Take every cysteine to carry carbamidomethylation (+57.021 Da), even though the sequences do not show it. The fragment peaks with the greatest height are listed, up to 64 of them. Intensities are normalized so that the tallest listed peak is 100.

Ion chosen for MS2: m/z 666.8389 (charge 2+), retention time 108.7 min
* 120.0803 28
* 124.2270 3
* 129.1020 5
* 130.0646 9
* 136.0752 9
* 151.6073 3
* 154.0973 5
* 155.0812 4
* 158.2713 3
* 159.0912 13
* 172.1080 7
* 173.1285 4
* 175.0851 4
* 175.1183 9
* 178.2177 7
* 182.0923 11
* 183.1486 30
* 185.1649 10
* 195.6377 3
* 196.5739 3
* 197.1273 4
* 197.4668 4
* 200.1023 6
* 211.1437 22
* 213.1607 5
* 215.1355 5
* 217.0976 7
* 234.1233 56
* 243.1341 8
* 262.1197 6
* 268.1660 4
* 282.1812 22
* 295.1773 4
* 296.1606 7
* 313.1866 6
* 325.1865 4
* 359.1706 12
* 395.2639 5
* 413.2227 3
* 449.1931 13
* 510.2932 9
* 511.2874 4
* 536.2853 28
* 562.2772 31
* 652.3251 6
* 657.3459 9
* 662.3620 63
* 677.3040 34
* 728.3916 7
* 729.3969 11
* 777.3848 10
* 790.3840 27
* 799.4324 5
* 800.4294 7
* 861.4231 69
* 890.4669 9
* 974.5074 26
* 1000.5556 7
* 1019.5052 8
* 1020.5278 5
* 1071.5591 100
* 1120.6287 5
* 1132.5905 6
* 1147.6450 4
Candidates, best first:
#1 NFPLALDLGCGR | 99%
Modifications: only the fixed ones; Elemental formula: C58H93N17O17S; Intensity explained: 61%; Backbone bonds with an ion: 8 of 11; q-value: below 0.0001; Species: Homo sapiens
Assignments:
* 120.0803 28 imm F
* 124.2270 3 unknown
* 129.1020 5 unknown
* 130.0646 9 unknown
* 136.0752 9 unknown
* 151.6073 3 unknown
* 154.0973 5 unknown
* 155.0812 4 unknown
* 158.2713 3 unknown
* 159.0912 13 unknown
* 172.1080 7 unknown
* 173.1285 4 unknown
* 175.0851 4 unknown
* 175.1183 9 y(1)
* 178.2177 7 unknown
* 182.0923 11 unknown
* 183.1486 30 int(PL-28)
* 185.1649 10 unknown
* 195.6377 3 unknown
* 196.5739 3 unknown
* 197.1273 4 unknown
* 197.4668 4 unknown
* 200.1023 6 unknown
* 211.1437 22 int(PL)
* 213.1607 5 unknown
* 215.1355 5 unknown
* 217.0976 7 unknown
* 234.1233 56 a(2)
* 243.1341 8 unknown
* 262.1197 6 b(2)
* 268.1660 4 unknown
* 282.1812 22 int(PLA)
* 295.1773 4 unknown
* 296.1606 7 unknown
* 313.1866 6 unknown
* 325.1865 4 unknown
* 359.1706 12 b(3)
* 395.2639 5 int(PLAL)
* 413.2227 3 unknown
* 449.1931 13 y(4)
* 510.2932 9 int(PLALD)
* 511.2874 4 unknown
* 536.2853 28 y(10)(2+)
* 562.2772 31 y(5)
* 652.3251 6 unknown
* 657.3459 9 unknown
* 662.3620 63 unknown
* 677.3040 34 y(6)
* 728.3916 7 unknown
* 729.3969 11 unknown
* 777.3848 10 unknown
* 790.3840 27 y(7)
* 799.4324 5 unknown
* 800.4294 7 unknown
* 861.4231 69 y(8)
* 890.4669 9 unknown
* 974.5074 26 y(9)
* 1000.5556 7 unknown
* 1019.5052 8 unknown
* 1020.5278 5 unknown
* 1071.5591 100 y(10)
* 1120.6287 5 unknown
* 1132.5905 6 unknown
* 1147.6450 4 unknown

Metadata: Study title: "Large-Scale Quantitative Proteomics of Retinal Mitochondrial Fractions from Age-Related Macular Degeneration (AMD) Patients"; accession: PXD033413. Sample organism: Homo sapiens. Sample details: material: retinal pigment epithelium, organelle-enriched fraction; clinical group: no AMD (Minnesota Grading System stage 1). The peptides result from digestion with trypsin. The instrument used was Orbitrap Fusion Lumos.